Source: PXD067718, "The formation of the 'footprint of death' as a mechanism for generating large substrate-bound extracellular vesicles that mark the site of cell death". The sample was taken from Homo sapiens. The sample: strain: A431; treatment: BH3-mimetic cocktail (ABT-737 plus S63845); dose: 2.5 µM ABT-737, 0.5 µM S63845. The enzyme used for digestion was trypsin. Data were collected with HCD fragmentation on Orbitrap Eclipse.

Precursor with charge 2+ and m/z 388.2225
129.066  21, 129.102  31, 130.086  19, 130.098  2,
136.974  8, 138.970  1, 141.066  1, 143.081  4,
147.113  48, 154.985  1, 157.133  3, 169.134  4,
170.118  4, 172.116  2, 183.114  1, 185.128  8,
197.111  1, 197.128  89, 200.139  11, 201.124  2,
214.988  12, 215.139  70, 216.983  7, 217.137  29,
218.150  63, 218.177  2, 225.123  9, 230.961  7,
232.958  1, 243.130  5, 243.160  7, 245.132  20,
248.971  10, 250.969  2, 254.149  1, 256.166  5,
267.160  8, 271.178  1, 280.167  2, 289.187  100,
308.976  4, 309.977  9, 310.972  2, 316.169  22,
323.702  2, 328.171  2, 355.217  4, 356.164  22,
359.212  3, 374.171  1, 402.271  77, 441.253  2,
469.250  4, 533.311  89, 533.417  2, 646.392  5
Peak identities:
y1-H2O: 129.102
y1-NH3: 130.086
internal-AA: 143.081
y1: 147.113
internal-LA-CO: 157.133
internal-LA: 185.128
y2-H2O: 200.139
y2-NH3: 201.124
a2: 215.139
internal-IM-CO: 217.137
y2: 218.150
b2-H2O: 225.123
internal-IM: 245.132
internal-LAA: 256.166
y5++: 267.160
y3-H2O: 271.178
y3: 289.187
internal-MLA: 316.169
y6++: 323.702
b3-H2O: 356.164
b3: 374.171
y4: 402.271
b4-H2O: 469.250
y5: 533.311
y6: 646.392
Peptide candidates:
#1 EIMLAAK (firm, 99%)
Modified residues: none
Error: -0.7 ppm
Bond coverage: 6 of 6
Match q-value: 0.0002
From protein: Cytochrome c oxidase subunit 5B, mitochondrial (COX5B, P10606)
Position in protein: 50-56
Protein's organism: Homo sapiens
Precursor neutral mass: 774.430 Da